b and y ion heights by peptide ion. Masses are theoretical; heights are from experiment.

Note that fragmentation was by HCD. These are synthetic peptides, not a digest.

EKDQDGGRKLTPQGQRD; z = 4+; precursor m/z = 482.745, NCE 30
[
- 258.1448(30) (b2)
- 337.1430(20) (b6++)
- 350.6723(679) (y6++)
- 373.1718(30) (b3)
- 418.2045(70) (y3)
- 438.2408(330) (y12+++)
- 442.5651(70) (b12+++)
- 475.2259(999) (y4)
- 476.5832(100) (y13+++)
- 519.2693(70) (y14+++)
- 557.6117(440) (y15+++)
- 600.3100(80) (y16+++)
- 603.2845(280) (y5)
- 614.8177(60) (b11++)
- 616.2573(70) (b5)
- 656.8577(60) (y12++)
- 700.3373(300) (y6)
- 714.3711(120) (y13++)
]

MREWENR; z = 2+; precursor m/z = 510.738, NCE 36
[
- 175.1190(853) (y1)
- 288.1489(229) (b2)
- 289.1619(999) (y2)
- 417.1915(187) (b3)
- 418.2045(187) (y3)
- 445.2174(104) (y6++)
- 603.2708(229) (b4)
- 604.2838(520) (y4)
- 732.3134(624) (b5)
- 733.3264(853) (y5)
- 846.3563(229) (b6)
]

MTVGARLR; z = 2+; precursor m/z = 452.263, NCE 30
[
- 175.1190(819) (y1)
- 233.0954(846) (b2)
- 286.6850(153) (y5++)
- 288.2030(208) (y2)
- 336.2192(652) (y6++)
- 386.7430(999) (y7++)
- 389.1853(28) (b4)
- 444.3041(42) (y3)
- 515.3412(208) (y4)
- 572.3627(749) (y5)
- 616.3235(278) (b6)
- 671.4311(611) (y6)
- 729.4076(180) (b7)
- 772.4788(347) (y7)
]

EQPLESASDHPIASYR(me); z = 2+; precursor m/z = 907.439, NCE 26
[
- 189.1346(10) (y1)
- 258.1085(50) (b2)
- 439.2299(20) (y3)
- 597.2878(40) (b5)
- 609.2991(10) (y11++)
- 673.8204(10) (y12++)
- 720.4039(150) (y6)
- 778.8888(999) (y14++)
- 842.9181(20) (y15++)
- 857.4628(100) (y7)
- 1059.5217(90) (y9)
- 1094.4749(50) (b10)
- 1130.5588(40) (y10)
- 1217.5909(100) (y11)
- 1346.6335(50) (y12)
- 1556.7704(70) (y14)
]

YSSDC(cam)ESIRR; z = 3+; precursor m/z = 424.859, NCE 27
[
- 175.1190(30) (y1)
- 251.1026(40) (b2)
- 266.1717(10) (y4++)
- 410.7083(210) (y6++)
- 468.2218(70) (y7++)
- 511.7378(559) (y8++)
- 555.2538(999) (y9++)
]

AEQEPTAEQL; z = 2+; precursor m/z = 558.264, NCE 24
[
- 132.1019(380) (y1)
- 201.0870(320) (b2)
- 260.1605(340) (y2)
- 329.1456(370) (b3)
- 389.2031(160) (y3)
- 458.1881(799) (b4)
- 460.2402(70) (y4)
- 555.2409(40) (b5)
- 561.2878(60) (y5)
- 656.2886(260) (b6)
- 658.3406(999) (y6)
- 727.3257(529) (b7)
- 787.3832(90) (y7)
- 856.3683(440) (b8)
- 915.4418(50) (y8)
- 984.4269(360) (b9)
]

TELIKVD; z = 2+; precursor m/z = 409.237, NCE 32
[
- 134.0448(100) (y1)
- 231.0975(849) (b2)
- 233.1132(80) (y2)
- 237.6497(20) (y4++)
- 294.1918(30) (y5++)
- 344.1816(170) (b3)
- 361.2082(999) (y3)
- 457.2657(10) (b4)
- 474.2922(350) (y4)
- 587.3763(350) (y5)
- 684.4291(10) (b6)
- 716.4189(70) (y6)
]

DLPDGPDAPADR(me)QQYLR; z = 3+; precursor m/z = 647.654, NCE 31
[
- 175.1190(30) (y1)
- 229.1183(50) (b2)
- 439.2538(70) (y6++)
- 580.8122(250) (y9++)
- 616.3307(529) (y10++)
- 673.8442(80) (y11++)
- 722.3706(230) (y12++)
- 750.8813(999) (y13++)
- 808.3948(549) (y14++)
- 856.9212(549) (y15++)
- 877.5002(20) (y6)
]

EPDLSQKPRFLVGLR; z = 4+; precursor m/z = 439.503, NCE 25
[
- 173.1159(20) (y3++)
- 175.1190(80) (y1)
- 222.6501(20) (y4++)
- 288.2030(40) (y2)
- 345.2245(679) (y3)
- 362.5696(20) (y9+++)
- 405.2558(20) (y10+++)
- 434.2664(999) (y11+++)
- 444.2929(100) (y4)
- 471.9612(370) (y12+++)
- 479.3033(430) (y8++)
- 510.3035(999) (y13+++)
- 542.6544(120) (y14+++)
- 543.3508(160) (y9++)
- 607.3800(70) (y10++)
- 650.8961(240) (y11++)
- 707.4380(10) (y12++)
]

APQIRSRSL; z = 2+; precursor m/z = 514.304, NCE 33
[
- 169.0972(500) (b2)
- 219.1339(125) (y2)
- 297.1557(125) (b3)
- 405.2407(999) (b7++)
- 430.2591(125) (y7++)
- 448.7567(624) (b8++)
- 462.2671(500) (y4)
- 478.7854(624) (y8++)
]

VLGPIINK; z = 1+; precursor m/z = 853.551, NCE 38
[
- 147.1128(240) (y1)
- 213.1598(270) (b2)
- 261.1557(999) (y2)
- 270.1812(310) (b3)
- 367.2340(290) (b4)
- 374.2398(679) (y3)
- 480.3181(210) (b5)
- 584.3766(180) (y5)
- 593.4021(40) (b6)
- 641.3981(310) (y6)
- 754.4822(60) (y7)
]